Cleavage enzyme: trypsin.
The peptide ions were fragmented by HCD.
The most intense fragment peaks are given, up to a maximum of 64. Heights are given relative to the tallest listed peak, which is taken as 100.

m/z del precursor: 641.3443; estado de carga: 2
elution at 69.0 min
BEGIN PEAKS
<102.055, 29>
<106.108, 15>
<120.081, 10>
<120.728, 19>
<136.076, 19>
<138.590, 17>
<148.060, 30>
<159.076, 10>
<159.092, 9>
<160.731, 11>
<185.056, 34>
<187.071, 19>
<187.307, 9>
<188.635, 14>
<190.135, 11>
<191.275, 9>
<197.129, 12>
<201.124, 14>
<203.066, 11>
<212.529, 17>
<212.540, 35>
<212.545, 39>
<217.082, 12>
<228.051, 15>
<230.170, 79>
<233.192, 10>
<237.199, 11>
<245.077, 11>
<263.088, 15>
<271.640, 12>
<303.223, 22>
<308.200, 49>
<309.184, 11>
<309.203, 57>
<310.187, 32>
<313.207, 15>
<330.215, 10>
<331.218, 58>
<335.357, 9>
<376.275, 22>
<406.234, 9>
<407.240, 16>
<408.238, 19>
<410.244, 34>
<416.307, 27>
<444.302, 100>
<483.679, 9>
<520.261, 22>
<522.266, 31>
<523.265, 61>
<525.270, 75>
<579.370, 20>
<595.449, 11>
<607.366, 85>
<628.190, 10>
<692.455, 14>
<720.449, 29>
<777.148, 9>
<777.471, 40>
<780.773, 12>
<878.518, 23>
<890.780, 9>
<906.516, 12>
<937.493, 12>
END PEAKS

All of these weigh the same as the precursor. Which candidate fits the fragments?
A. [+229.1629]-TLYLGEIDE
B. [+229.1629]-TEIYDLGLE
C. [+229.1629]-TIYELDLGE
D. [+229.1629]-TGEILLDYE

A fits best.

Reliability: 0.99
Labelled peaks: Imm-E at 102.055, Imm-Y at 136.076, y1 at 148.060, tag ion at 230.170, y2-H2O at 245.077, y2 at 263.088, a1 at 303.223, b1 at 331.218, a2 at 416.307, b2 at 444.302, a3 at 579.370, b3 at 607.366, a4 at 692.455, b4 at 720.449, b5 at 777.471, a6 at 878.518, b6 at 906.516